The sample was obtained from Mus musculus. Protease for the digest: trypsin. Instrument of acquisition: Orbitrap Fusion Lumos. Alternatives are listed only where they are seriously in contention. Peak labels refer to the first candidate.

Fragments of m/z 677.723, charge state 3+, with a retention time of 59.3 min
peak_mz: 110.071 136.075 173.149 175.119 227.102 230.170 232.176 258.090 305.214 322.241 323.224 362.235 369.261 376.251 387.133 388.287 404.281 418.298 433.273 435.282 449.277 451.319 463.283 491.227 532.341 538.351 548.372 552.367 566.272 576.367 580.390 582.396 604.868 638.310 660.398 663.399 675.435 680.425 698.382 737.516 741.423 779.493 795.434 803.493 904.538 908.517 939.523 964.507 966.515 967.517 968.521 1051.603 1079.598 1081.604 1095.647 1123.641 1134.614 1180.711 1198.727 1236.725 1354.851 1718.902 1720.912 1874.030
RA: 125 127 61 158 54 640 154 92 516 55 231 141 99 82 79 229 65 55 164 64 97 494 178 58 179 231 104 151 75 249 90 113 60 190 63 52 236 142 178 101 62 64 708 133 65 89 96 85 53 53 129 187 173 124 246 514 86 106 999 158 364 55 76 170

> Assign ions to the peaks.
451.319 y1 | 538.351 y2 | 698.382 y3 | 795.434 y4 | 908.517 y5 | 1134.614 y7 | 737.516 b1 | 369.261 b1 2+ | 449.277 b2 2+ | 1123.641 b4 | 1236.725 b5 | 1095.647 a4 | 387.133 C[Carbamidomethyl]PE internal | 305.214 tag ion

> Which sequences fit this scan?
[TMTpro]-K[TMTpro]C[Carbamidomethyl]PELPC[Carbamidomethyl]SK[TMTpro], firm, 99%